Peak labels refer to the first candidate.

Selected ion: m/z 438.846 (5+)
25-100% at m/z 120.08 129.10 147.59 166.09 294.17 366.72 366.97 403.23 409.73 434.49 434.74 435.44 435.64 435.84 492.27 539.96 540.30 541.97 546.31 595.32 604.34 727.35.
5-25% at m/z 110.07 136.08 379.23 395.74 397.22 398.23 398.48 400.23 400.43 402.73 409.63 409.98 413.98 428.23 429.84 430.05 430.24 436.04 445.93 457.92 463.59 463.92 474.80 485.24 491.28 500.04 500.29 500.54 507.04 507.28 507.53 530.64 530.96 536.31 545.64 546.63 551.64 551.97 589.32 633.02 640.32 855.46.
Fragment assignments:
- 166.09: y1 +F
- 640.32: y5
- 727.35: y6 +S
- 855.46: y7 +K
- 428.23: y7++
- 492.27: y8++ +K
- 595.32: y16+++
- 633.02: y17+++ +L
- 294.17: b2 +RH
- 147.59: b2++
- 474.80: b8++
- 604.34: b11++ +SGD
- 403.23: b11+++
- 445.93: b12+++ +K
- 435.44: precursor-NH3^5
- 110.07: Imm-H
- 120.08: Imm-F
Matches:
#1 RHLGVRTKSGDKKSGRNFF | very likely, 90%
Calculated mass: 2189.1930 Da
Share of listed intensity explained: 36%
Bond coverage: 8 of 18
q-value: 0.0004
Protein: Rho guanine nucleotide exchange factor 1 (ARHGEF1, Q92888)
Organism: Homo sapiens
Measured neutral mass: 2189.194 Da

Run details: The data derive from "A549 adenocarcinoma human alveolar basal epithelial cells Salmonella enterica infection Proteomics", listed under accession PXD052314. Species listed for the study: Escherichia coli and Homo sapiens. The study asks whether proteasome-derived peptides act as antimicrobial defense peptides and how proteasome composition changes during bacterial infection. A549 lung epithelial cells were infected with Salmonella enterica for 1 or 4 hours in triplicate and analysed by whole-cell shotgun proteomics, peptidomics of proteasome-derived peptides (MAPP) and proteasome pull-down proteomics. Conditions of this sample: strain: A549; material: cells. Sample preparation did not include digestion with a protease. For these measurements the instrument was Orbitrap Exploris 480 and fragmentation was done by HCD.